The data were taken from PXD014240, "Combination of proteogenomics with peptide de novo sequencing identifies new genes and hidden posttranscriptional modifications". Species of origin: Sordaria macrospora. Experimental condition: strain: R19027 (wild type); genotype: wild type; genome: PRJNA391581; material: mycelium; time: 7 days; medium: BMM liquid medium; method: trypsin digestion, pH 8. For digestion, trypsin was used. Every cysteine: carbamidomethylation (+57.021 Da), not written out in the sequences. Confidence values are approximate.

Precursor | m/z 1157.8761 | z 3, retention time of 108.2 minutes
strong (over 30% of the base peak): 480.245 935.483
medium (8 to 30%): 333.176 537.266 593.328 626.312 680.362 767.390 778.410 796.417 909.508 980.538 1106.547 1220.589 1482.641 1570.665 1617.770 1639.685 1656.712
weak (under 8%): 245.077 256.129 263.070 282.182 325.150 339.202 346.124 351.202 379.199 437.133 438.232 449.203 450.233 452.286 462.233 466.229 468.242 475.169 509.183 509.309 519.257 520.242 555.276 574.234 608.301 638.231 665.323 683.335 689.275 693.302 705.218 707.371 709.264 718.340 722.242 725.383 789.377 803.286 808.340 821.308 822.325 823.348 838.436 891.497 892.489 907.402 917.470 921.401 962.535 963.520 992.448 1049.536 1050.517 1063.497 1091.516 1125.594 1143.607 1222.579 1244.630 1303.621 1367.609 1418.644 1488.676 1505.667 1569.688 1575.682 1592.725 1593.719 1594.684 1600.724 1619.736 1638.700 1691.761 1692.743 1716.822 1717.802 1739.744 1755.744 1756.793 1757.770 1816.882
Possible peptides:
1. ASEGPLAGILAYTEDEVVSSDM(ox)NGNPASSIFDAK | very high, 99%
Precursor error: +0.8 ppm
Intensity explained: 79%
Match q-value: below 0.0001
From protein: Glyceraldehyde-3-phosphate dehydrogenase (GPD, Q8WZN0)
Species: Sordaria macrospora
Neutral mass: 3470.606 Da
Labelled peaks:
ion	m/z
int ED	245.077
int PAS	256.129
int DM(ox)	263.070
int PLA	282.182
y3+	333.176
int GPLA	339.202
int TED	346.124
int SSDM(ox)	437.133
int PLAGI	452.286
y4-H2O+	462.233
y9++	468.242
int TEDE	475.169
y4+	480.245
int YTED	509.183
b6-H2O+	537.266
b6+	555.276
y5+	593.328
b7-H2O+	608.301
b7+	626.312
b8-H2O+	665.323
y6+	680.362
b8+	683.335
y7+	767.390
b9-H2O+	778.410
b9+	796.417
y8+	838.436
b10-H2O+	891.497
b10+	909.508
y9-H2O+	917.470
y9+	935.483
b11-H2O+	962.535
b11+	980.538
y19++	992.448
y10+	1049.536
y11+	1106.547
b12-H2O+	1125.594
b12+	1143.607
y12+	1220.589
b13+	1244.630
y13-CH4SO+	1303.621
y13+	1367.609
y14-CH4SO+	1418.644
y14+	1482.641
y15+	1569.688
y16-CH4SO+	1592.725
y16-CH4SO+ isotope	1593.719
b16+	1617.770
y16-H2O+	1638.700
y16-NH3+	1639.685
y16+	1656.712
y33-H2O++	1691.761
b17+	1716.822